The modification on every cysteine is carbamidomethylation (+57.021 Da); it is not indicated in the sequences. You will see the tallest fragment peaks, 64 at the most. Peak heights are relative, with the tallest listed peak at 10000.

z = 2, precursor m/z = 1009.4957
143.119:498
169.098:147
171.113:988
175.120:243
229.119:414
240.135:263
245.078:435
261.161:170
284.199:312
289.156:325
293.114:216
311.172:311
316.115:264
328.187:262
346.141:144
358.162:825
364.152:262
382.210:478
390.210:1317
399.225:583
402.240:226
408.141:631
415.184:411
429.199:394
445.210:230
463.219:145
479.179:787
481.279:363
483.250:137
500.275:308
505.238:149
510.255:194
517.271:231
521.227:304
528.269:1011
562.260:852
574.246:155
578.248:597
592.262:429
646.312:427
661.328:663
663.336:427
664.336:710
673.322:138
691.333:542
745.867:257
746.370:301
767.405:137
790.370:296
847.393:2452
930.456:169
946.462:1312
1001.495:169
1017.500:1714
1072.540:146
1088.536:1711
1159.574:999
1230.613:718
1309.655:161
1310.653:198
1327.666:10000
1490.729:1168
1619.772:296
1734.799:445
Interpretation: AVLDEYPAAAAVGEVGDSQR
Probability correct: 99%
Mods: none; Share of listed intensity explained: 87%; Residues whose order the peaks leave open: A1-V2, S18-Q19
Peaks accounted for:
143.119:498 a2
169.098:147 PA internal
171.113:988 b2
175.120:243 y1
229.119:414 LD internal
240.135:263 PAA internal
245.078:435 DE internal
261.161:170 unknown
284.199:312 b3
289.156:325 unknown
293.114:216 EY internal
311.172:311 PAAA internal
316.115:264 unknown
328.187:262 VLD internal
346.141:144 unknown
358.162:825 LDE internal
364.152:262 unknown
382.210:478 PAAAA internal
390.210:1317 y3
399.225:583 b4
402.240:226 unknown
408.141:631 DEY internal
415.184:411 unknown
429.199:394 unknown
445.210:230 unknown
463.219:145 unknown
479.179:787 unknown
481.279:363 PAAAAV internal
483.250:137 unknown
500.275:308 a5
505.238:149 y4
510.255:194 b5-18
517.271:231 unknown
521.227:304 LDEY internal
528.269:1011 b5
562.260:852 y5
574.246:155 unknown
578.248:597 unknown
592.262:429 unknown
646.312:427 unknown
661.328:663 y6
663.336:427 a6
664.336:710 y14^2
673.322:138 b6-18
691.333:542 b6
745.867:257 y15^2
746.370:301 y15^2 M+1
767.405:137 unknown
790.370:296 y7
847.393:2452 y8
930.456:169 b9
946.462:1312 y9
1001.495:169 b10
1017.500:1714 y10
1072.540:146 b11
1088.536:1711 y11
1159.574:999 y12
1230.613:718 y13
1309.655:161 y14-18
1310.653:198 y14-18 M+1
1327.666:10000 y14
1490.729:1168 y15
1619.772:296 y16
1734.799:445 y17

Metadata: Protease used: trypsin. Which instrument? Q Exactive.